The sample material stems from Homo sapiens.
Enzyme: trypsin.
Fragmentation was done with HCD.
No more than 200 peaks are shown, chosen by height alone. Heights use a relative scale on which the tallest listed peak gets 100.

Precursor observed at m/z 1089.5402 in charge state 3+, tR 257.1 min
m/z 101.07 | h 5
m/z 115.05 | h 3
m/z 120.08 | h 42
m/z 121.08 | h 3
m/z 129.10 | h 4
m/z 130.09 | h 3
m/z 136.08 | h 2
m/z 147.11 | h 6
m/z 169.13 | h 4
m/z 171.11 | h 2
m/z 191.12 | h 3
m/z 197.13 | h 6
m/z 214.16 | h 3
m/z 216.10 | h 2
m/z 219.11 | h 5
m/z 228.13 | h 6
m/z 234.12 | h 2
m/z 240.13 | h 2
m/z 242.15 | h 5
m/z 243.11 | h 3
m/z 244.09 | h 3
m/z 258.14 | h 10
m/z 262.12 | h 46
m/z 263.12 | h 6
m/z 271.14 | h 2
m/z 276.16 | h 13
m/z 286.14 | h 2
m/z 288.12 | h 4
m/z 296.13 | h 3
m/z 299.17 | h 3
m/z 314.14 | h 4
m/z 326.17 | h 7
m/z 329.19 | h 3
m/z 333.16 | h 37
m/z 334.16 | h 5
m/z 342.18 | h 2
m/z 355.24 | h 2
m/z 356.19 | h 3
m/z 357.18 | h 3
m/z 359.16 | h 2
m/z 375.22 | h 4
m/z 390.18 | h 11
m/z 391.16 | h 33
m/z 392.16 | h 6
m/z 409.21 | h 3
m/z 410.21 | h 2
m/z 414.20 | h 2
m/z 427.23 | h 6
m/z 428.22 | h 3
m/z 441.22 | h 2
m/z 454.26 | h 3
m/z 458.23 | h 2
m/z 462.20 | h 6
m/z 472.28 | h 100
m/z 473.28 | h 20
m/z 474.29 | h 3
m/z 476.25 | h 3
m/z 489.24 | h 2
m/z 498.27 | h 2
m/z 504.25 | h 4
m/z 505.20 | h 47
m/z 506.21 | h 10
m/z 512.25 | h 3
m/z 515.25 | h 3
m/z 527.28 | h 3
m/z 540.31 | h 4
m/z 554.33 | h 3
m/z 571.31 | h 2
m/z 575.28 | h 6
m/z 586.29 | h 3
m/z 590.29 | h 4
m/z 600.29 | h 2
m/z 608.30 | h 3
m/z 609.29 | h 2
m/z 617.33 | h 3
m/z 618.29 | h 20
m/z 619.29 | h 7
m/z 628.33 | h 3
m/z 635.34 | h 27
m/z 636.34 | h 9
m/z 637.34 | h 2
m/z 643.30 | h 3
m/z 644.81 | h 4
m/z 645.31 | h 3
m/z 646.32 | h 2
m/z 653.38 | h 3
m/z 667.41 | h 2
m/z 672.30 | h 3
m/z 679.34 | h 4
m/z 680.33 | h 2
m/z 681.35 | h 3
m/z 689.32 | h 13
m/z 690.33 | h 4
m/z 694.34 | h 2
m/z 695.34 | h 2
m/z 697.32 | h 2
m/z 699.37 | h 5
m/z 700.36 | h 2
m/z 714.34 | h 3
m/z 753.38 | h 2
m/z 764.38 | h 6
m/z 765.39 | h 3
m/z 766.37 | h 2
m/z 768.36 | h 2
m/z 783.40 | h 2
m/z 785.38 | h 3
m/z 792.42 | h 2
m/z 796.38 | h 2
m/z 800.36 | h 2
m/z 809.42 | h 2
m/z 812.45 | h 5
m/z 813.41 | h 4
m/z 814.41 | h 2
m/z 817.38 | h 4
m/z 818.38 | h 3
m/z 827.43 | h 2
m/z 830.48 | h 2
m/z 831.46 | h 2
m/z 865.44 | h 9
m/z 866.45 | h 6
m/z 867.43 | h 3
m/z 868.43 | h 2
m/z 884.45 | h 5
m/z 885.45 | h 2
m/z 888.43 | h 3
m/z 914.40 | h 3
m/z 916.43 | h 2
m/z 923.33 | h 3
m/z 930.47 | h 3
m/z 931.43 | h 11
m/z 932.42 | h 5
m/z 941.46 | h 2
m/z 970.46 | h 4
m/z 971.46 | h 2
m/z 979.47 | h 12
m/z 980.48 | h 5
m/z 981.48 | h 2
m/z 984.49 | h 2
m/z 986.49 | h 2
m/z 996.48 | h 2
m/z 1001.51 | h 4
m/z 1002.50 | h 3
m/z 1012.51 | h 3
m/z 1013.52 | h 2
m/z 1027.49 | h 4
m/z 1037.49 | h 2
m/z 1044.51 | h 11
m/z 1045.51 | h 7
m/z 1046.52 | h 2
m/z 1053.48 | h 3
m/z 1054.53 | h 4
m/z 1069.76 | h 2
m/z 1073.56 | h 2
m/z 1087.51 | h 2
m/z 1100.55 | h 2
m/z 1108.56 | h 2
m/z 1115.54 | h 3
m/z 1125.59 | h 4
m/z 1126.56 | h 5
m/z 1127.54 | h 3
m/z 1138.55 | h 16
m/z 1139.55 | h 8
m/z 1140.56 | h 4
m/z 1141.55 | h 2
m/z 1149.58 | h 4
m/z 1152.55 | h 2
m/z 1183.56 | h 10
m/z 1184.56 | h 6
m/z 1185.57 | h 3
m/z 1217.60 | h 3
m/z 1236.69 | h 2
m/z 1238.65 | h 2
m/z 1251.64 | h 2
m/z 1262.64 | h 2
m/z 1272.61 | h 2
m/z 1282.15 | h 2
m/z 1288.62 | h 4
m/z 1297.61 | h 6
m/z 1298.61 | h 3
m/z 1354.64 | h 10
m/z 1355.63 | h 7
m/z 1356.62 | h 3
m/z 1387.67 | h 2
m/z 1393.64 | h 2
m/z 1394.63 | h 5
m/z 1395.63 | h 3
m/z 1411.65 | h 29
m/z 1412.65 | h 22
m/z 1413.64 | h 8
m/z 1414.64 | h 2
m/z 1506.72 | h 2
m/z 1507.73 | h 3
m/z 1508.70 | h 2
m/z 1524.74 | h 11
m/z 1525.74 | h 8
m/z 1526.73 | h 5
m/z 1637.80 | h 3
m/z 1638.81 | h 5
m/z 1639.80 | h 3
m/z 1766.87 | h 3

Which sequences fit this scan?
[Carbamyl]-AFAGDIANQLATDAVQILGGNGFNTEYPVEK
Posterior probability: 98%

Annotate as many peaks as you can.
101.07,imm(Q)
115.05,b(1)
120.08,imm(F)
121.08,imm(F) isotope
129.10,y(1)-H2O
130.09,y(1)-NH3
136.08,imm(Y)
147.11,y(1)
169.13,internal PV-CO
171.11,internal AV
191.12,internal FA-CO
197.13,internal PV
214.16,internal QL-CO
216.10,internal NT
219.11,internal FA
228.13,internal VQ
234.12,a(2)
242.15,internal QL
243.11,internal NQ
244.09,internal AGD
258.14,y(2)-H2O
262.12,b(2)
263.12,b(2) isotope
276.16,y(2)
286.14,internal GDI
288.12,internal ATD
299.17,internal IAN
326.17,internal PVE
333.16,b(3)
334.16,b(3) isotope
342.18,internal LGGN
355.24,internal QIL
356.19,internal NQL
357.18,internal AGDI
359.16,internal ATDA
375.22,y(3)
390.18,b(4)
391.16,internal FAGD
392.16,internal FAGD isotope
414.20,internal DIAN
454.26,y(4)-H2O
472.28,y(4)
473.28,y(4) isotope
474.29,y(4) 2nd isotope
489.24,internal EYPV
505.20,b(5)
506.21,b(5) isotope
590.29,a(6)
617.33,y(5)-H2O
618.29,b(6)
619.29,b(6) isotope
635.34,y(5)
636.34,y(5) isotope
637.34,y(5) 2nd isotope
689.32,b(7)
690.33,b(7) isotope
697.32,y(13)-H2O++
764.38,y(6)
765.39,y(6) isotope
865.44,y(7)
914.40,b(9)-NH3
931.43,b(9)
979.47,y(8)
980.48,y(8) isotope
981.48,y(8) 2nd isotope
1002.50,y(29)+++
1027.49,b(10)-NH3
1044.51,b(10)
1045.51,b(10) isotope
1046.52,b(10) 2nd isotope
1115.54,b(11)
1183.56,y(10)
1184.56,y(10) isotope
1185.57,y(10) 2nd isotope
1297.61,y(11)
1298.61,y(11) isotope
1354.64,y(12)
1355.63,y(12) isotope
1356.62,y(12) 2nd isotope
1393.64,y(13)-H2O
1394.63,y(13)-NH3
1395.63,y(13)-NH3 isotope
1411.65,y(13)
1412.65,y(13) isotope
1413.64,y(13) 2nd isotope
1414.64,y(13) 3rd isotope
1506.72,y(14)-H2O
1507.73,y(14)-NH3
1524.74,y(14)
1525.74,y(14) isotope
1637.80,y(15)